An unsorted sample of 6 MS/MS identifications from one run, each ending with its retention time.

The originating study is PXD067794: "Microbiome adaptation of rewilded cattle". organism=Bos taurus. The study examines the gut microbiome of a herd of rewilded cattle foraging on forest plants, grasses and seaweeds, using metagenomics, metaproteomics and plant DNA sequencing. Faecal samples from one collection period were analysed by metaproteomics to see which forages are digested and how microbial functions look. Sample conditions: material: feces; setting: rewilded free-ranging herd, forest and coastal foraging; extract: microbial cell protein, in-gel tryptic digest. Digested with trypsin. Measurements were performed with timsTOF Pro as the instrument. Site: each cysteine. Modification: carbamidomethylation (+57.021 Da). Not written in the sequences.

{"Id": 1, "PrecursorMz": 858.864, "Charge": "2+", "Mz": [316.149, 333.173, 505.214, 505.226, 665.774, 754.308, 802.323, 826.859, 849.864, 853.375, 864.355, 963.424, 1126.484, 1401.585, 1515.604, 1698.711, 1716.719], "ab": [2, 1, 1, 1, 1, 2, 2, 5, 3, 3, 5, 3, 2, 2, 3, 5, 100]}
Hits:
  LSDAGM[Oxidation]YVCQAGDDAK | 0.99
Peaks accounted for: y3 333.17, y5 505.23, y8 864.36, y9 963.42, y10 1126.48, y12 2+ 665.77, y13 1401.59, y15 2+ 802.32, b3 316.15, b7 754.31, b8 853.38, precursor-H2O 2+ 849.86, precursor 1716.72
RT (min): 25.1

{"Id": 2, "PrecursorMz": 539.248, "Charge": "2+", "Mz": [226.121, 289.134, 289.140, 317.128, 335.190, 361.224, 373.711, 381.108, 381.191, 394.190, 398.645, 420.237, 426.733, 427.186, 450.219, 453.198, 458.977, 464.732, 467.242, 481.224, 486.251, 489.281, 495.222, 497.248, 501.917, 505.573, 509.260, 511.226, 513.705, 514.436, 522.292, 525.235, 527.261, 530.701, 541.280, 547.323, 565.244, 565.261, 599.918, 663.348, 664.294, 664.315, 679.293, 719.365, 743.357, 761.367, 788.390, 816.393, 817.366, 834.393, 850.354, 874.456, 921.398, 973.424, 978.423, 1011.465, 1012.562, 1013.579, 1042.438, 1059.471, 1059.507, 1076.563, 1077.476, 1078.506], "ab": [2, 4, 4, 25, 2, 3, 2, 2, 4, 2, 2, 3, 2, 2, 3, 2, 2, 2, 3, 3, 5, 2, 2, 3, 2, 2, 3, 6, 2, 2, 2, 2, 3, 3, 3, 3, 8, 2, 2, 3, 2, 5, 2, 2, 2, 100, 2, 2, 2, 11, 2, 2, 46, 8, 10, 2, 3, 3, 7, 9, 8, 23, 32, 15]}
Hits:
  VGCPVDDTSK | 0.99
Peaks accounted for: y3 335.19, y4 450.22, y5 565.24, y6 664.32, y7 761.37, y7 2+ 381.19, y8 921.40, y9 978.42, b3 317.13, y7-H2O 743.36, a3 289.13
RT (min): 9.5

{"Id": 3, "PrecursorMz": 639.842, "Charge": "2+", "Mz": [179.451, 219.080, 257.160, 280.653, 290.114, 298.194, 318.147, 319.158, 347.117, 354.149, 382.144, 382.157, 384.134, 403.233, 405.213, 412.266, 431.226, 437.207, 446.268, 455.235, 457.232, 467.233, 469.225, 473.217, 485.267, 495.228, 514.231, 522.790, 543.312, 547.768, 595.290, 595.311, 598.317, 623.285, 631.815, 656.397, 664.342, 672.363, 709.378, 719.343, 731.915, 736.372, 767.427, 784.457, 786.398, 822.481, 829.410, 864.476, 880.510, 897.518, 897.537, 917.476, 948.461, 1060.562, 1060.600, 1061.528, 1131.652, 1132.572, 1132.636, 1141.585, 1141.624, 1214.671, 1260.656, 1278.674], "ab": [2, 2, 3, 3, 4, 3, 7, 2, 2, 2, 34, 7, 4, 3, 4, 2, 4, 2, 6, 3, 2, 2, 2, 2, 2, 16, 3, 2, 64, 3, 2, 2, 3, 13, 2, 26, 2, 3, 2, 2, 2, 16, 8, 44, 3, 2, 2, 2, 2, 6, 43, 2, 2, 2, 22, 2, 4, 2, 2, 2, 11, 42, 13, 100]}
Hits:
  M[Oxidation]AYLQIPDIAK | 0.99
Peaks accounted for: y4 446.27, y5 543.31, y6 656.40, y7 784.46, y8 897.54, y9 1060.60, y10 1131.65, b2 219.08, b3 382.14, b4 495.23, b5 623.29, b6 736.37, b8 948.46, b9 1061.53, b10 1132.57, y7-NH3 767.43, y8-NH3 880.51, b3-CH4SO 318.15, b4-CH4SO 431.23, b6-NH3 719.34, a3 354.15, a4 467.23, a5 595.29, precursor 1278.67, internal YLQ 405.21
RT (min): 53.4

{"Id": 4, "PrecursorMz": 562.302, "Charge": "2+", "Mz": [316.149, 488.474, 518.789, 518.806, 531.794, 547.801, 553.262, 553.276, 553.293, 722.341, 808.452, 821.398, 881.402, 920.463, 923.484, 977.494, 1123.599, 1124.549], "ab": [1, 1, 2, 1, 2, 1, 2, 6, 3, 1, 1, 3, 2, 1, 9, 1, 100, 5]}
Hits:
  SLDDKYVVGK | 0.99
Peaks accounted for: y7 808.45, y8 923.48, y9 2+ 518.79, b3 316.15, b6 722.34, b7 821.40, b8 920.46, b9 977.49, precursor-H2O 2+ 553.29, precursor 1123.60
RT (min): 18.1

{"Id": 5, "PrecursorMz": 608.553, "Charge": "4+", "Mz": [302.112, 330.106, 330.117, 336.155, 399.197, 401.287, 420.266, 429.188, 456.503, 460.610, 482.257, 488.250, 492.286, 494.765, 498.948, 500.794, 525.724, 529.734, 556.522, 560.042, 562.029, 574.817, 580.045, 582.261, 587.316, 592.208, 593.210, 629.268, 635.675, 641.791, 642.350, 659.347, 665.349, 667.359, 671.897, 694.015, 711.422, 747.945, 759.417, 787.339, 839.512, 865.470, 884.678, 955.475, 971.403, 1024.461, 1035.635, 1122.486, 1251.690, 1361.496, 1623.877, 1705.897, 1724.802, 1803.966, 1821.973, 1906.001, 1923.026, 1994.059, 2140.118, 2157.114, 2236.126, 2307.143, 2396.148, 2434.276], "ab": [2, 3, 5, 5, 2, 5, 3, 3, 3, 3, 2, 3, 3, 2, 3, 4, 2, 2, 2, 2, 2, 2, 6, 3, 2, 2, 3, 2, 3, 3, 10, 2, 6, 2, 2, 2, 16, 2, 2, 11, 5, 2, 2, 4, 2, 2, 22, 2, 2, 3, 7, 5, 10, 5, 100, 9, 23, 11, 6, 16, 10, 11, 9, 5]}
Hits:
  NCYATPTEDKTDPVKYFIIR | 0.99
Peaks accounted for: y3 401.29, y5 711.42, y6 839.51, y6 2+ 420.27, y8 1035.64, y11 3+ 460.61, y12 3+ 498.95, y13 1623.88, y15 1821.97, y16 1923.03, y17 1994.06, y17 3+ 665.35, y18 2157.11, y19 4+ 580.05, y15-H2O 1803.97, y16-NH3 1906.00, y18-NH3 2140.12, b5-NH3 593.21, internal YAT 336.16
RT (min): 49.3

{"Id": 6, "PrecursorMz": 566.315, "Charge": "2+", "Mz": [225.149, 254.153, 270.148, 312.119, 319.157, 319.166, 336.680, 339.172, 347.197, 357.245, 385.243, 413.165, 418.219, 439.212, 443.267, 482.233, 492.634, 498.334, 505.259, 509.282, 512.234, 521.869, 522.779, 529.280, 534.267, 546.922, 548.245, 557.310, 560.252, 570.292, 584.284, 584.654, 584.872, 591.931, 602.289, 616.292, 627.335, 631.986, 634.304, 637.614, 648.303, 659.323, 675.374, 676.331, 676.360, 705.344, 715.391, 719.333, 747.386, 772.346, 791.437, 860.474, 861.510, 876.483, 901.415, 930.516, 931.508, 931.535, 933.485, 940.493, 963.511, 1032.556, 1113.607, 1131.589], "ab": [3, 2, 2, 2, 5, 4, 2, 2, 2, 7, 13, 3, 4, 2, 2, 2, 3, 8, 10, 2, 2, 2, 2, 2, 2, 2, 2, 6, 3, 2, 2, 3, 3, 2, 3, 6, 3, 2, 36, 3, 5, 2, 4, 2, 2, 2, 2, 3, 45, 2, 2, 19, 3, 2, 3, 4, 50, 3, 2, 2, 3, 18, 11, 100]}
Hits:
  VTALIESVDGK | 0.99
Peaks accounted for: y3 319.16, y5 505.26, y6 634.30, y7 747.39, y8 860.47, y9 931.51, y10 1032.56, b4 385.24, b5 498.33, y6-H2O 616.29, b3-H2O 254.15, precursor-H2O 2+ 557.31
RT (min): 34.0